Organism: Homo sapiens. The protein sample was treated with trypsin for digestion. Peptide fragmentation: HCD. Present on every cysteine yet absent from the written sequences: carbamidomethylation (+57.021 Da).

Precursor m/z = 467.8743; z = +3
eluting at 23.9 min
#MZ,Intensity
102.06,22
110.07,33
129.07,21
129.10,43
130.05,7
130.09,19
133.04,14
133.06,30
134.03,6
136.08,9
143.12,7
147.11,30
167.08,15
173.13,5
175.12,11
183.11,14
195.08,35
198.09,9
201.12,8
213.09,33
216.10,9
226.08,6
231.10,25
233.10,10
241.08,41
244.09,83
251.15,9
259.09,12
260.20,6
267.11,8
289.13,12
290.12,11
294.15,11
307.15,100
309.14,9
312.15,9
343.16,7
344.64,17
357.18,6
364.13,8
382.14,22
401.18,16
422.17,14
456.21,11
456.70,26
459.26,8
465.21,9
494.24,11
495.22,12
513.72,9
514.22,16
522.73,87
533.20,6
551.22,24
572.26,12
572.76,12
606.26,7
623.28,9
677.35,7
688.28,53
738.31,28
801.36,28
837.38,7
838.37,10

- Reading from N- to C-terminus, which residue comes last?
  Lysine (K)

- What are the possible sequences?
  EEVN(deam)QIHEDCK (fairly high, 90%) / EEVNQ(deam)IHEDCK (very low, 10%)
The fragments leave the site open.

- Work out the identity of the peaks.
  147.11 -> y1, 307.15 -> y2, 422.17 -> y3, 551.22 -> y4, 688.28 -> y5, 344.64 -> y5 2+, 801.36 -> y6, 401.18 -> y6 2+, 465.21 -> y7 2+, 522.73 -> y8 2+, 572.26 -> y9 2+, 259.09 -> b2, 129.10 -> y1-H2O, 130.09 -> y1-NH3, 289.13 -> y2-H2O, 290.12 -> y2-NH3, 533.20 -> y4-H2O, 456.21 -> y7-H2O 2+, 456.70 -> y7-NH3 2+, 513.72 -> y8-H2O 2+, 514.22 -> y8-NH3 2+, 241.08 -> b2-H2O, 102.06 -> a1, 231.10 -> a2, 216.10 -> int(N(deam)Q-CO), 244.09 -> int(N(deam)Q), 251.15 -> int(IH), 267.11 -> int(HE), 343.16 -> int(VN(deam)Q), 357.18 -> int(N(deam)QI), 364.13 -> int(HED-H2O), 382.14 -> int(HED), 494.24 -> int(N(deam)QIH), 495.22 -> int(IHED), 110.07 -> immonium H, 133.04 -> immonium C(cam), 572.76 -> y9 2+ M+1